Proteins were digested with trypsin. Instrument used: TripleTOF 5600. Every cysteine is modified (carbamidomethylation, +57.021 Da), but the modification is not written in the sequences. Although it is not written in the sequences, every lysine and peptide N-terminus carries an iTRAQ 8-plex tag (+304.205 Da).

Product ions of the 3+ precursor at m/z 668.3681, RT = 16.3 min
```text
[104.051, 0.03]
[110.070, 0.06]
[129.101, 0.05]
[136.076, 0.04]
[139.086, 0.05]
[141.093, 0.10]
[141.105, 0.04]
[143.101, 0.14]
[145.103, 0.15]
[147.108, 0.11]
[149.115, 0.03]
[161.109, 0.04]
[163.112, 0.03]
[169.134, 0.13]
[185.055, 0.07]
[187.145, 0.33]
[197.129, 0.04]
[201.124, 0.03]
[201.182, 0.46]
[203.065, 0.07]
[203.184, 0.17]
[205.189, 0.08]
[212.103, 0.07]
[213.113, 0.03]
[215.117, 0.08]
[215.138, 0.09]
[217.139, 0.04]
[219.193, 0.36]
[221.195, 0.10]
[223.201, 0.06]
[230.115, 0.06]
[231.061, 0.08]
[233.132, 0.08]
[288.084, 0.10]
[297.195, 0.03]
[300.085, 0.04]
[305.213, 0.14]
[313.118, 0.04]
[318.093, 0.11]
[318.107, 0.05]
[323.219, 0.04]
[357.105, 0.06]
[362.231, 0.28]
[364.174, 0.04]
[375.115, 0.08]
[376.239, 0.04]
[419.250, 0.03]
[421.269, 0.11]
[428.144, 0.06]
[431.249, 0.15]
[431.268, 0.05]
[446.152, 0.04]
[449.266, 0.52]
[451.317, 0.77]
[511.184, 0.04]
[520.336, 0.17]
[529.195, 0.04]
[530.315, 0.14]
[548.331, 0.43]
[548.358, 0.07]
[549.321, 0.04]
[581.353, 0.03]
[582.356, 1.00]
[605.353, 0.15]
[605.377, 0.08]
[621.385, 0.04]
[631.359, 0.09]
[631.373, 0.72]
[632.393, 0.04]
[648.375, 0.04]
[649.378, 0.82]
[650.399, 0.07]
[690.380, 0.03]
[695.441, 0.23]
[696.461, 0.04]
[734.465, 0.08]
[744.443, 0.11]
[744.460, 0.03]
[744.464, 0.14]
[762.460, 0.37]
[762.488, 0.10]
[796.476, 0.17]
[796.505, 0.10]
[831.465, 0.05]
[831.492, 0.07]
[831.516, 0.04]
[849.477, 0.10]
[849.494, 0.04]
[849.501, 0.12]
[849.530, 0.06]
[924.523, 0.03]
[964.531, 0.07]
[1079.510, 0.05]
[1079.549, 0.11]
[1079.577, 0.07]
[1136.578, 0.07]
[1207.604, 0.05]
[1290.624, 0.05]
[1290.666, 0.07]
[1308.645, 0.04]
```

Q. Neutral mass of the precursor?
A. That works out to 2002.082 Da: (m/z − 1.00728) × 3.

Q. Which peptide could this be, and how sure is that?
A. {"GSVTISN[+0.9840]DGATIMK": "99%"}

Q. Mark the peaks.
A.
451.317,y1
582.356,y2
695.441,y3
362.231,b1
449.266,b2
548.331,b3
649.378,b4
762.460,b5
849.501,b6
964.531,b7
1079.549,b8
1136.578,b9
1207.604,b10
1308.645,b11
849.530,y5-H2O
431.249,b2-H2O
530.315,b3-H2O
631.373,b4-H2O
744.460,b5-H2O
831.492,b6-H2O
1290.666,b11-H2O
421.269,a2
520.336,a3
621.385,a4
734.465,a5
185.055,internal SN[+0.9840]-H2O
187.145,internal TI-CO
197.129,internal TI-H2O
201.124,internal VT
203.065,internal SN[+0.9840]
212.103,internal GAT-H2O
215.138,internal TI
230.115,internal GAT
231.061,internal N[+0.9840]D
288.084,internal N[+0.9840]DG
318.093,internal SN[+0.9840]D
375.115,internal SN[+0.9840]DG
104.051,imm. M
305.213,tag ion

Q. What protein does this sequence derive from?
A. 3-hydroxy-3-methylglutaryl coenzyme A reductase (Ahy_A07g031576, A0A445C4E1), residues 689 to 702; it is shared, with other genes numbering 1.

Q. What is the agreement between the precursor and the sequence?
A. By calculation the m/z is 668.3695, which means an error of -2.1 ppm.